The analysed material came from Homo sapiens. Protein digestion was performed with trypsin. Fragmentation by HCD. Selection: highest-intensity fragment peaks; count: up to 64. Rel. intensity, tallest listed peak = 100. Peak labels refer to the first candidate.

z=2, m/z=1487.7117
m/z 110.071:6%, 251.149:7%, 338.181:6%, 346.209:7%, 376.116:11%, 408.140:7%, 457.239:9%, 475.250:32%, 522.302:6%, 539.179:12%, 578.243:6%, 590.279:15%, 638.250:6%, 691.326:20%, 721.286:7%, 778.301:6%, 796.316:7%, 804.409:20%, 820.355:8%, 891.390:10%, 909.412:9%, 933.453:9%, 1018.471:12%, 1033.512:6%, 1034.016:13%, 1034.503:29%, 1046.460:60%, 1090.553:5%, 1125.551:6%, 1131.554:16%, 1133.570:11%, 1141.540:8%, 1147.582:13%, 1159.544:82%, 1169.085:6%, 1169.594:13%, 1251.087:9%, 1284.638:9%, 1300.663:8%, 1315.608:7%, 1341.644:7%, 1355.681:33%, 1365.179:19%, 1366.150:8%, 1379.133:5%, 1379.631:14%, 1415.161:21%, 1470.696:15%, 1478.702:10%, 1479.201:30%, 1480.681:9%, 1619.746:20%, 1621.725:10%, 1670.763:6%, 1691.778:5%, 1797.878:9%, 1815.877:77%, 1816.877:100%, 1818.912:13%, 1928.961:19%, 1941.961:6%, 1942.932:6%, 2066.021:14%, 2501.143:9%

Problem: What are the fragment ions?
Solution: 346.209 y3 +QAK, 475.250 y4 +E, 590.279 y5 +D, 691.326 y6 +T, 804.409 y7 +L, 933.453 y8 +E, 1034.503 y9 +T, 1147.582 y10 +L, 1284.638 y11 +H, 1355.681 y12 +A, 1470.696 y13 +D, 1815.877 y16 +PTF, 1928.961 y17 +L, 2066.021 y18 +H, 1033.512 y18^2, 1133.570 y20^2 +SL, 1169.085 y21^2 +A, 376.116 b3 +MDE, 539.179 b4 +Y, 638.250 b5 +V, 796.316 b7 +AS, 1046.460 b9 +LH, 1159.544 b10 +L, 1619.746 b14, 1379.133 b24^2, 457.239 y4-18, 1797.878 y16-18, 778.301 b7-18, 891.390 b8-18, 1141.540 b10-18, 1018.471 a9, 1131.554 a10, 1478.702 prec-18^2, 1479.201 prec-17^2, 251.149 internal-LH, 338.181 internal-SLH, 408.140 internal-DEY, 110.071 imm. H, 1034.016 y18^2 M+1, 1169.594 y21^2 M+1, 1379.631 b24^2 M+1, 1816.877 y16 M+1

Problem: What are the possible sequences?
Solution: MDEYVASLHLPTFDAHLTELTDEQAK
Estimated probability: 0.99
Next best: nothing close

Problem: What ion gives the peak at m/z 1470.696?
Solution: m/z 1470.696 is assigned as y13, that is, the last 13 residues (DAHLTELTDEQAK), charge 1+.

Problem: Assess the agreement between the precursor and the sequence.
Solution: A theoretical m/z of 1487.7106 puts the error at +0.8 ppm.

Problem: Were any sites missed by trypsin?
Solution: No missed cleavages.